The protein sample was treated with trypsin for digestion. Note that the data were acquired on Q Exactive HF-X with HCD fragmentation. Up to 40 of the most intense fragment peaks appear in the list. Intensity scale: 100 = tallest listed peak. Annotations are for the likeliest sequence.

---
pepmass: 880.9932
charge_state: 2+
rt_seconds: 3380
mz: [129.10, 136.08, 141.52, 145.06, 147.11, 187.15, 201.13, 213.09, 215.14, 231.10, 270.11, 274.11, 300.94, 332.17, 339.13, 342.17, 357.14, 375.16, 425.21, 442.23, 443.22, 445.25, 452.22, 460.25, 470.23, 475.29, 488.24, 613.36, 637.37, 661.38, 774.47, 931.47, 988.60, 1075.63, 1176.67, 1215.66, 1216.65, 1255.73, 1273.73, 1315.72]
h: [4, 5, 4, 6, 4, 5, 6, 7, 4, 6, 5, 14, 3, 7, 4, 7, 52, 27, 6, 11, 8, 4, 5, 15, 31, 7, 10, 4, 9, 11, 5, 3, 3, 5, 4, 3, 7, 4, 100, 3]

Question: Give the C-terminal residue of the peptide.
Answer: K, that is, lysine.

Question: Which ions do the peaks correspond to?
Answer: {"129.10": "y1-H2O", "145.06": "b2", "147.11": "y1", "187.15": "internal TI-CO", "213.09": "internal ET-H2O", "215.14": "internal TI", "231.10": "internal ET", "274.11": "b3", "357.14": "b4-H2O", "375.16": "b4", "460.25": "a5", "470.23": "b5-H2O", "475.29": "y5", "488.24": "b5", "613.36": "internal PTSTLI", "637.37": "y12++", "661.38": "y6", "774.47": "y7", "988.60": "y9", "1075.63": "y10", "1176.67": "y11", "1255.73": "y12-H2O", "1273.73": "y12"}

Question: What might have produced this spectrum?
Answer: SGETIPTSTLIWTAGVK (confidence 0.90)

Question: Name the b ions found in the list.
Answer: b2, b3, b4 and b5.

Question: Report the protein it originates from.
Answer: NADH:ubiquinone reductase (non-electrogenic) (RAK27_12665, A0AAW9KBH1, Carnobacterium maltaromaticum), residues 249 to 265.

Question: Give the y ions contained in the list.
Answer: y1, y5, y6, y7, y9, y10, y11 and y12.

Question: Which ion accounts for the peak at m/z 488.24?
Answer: The ion at m/z 488.24 is b5, corresponding to the first 5 residues (SGETI), charge 1+.